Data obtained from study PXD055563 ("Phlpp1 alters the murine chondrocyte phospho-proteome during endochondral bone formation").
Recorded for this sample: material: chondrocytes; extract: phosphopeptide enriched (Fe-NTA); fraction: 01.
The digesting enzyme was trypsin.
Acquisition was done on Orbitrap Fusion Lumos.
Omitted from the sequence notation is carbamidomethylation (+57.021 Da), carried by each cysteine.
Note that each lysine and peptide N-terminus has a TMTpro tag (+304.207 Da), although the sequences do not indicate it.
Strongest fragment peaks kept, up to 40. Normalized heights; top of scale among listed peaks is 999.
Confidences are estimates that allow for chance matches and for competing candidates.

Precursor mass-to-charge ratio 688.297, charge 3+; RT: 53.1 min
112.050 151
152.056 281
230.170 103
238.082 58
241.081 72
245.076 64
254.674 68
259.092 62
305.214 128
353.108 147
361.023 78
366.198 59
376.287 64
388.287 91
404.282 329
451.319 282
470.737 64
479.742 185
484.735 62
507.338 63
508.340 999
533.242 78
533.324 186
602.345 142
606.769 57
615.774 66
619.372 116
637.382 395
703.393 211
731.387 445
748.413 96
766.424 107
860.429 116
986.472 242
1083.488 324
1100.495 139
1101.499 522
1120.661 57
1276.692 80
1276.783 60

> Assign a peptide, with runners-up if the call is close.
1. VES[Phospho]EES[Phospho]GDEEGK (99%)

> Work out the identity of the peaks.
mz,ion
451.32,y1 +K
508.34,y2 +G
254.67,y2 2+
637.38,y3 +E
766.42,y4 +E
404.28,b1 +V
533.32,b2 +E
619.37,y3-H2O
748.41,y4-H2O
602.35,b3-H3PO4
731.39,b4-H3PO4
860.43,b5-H3PO4
376.29,a1
241.08,internal-EE-H2O
245.08,internal-DE
259.09,internal-EE
305.21,intact tag

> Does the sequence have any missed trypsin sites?
None were missed.

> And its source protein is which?
Protein phosphatase 1 regulatory subunit 7 (Ppp1r7, Q3UM45), residues 22 to 33.

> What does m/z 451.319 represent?
m/z 451.319 is assigned as y1, that is, the last residue (K), charge 1+.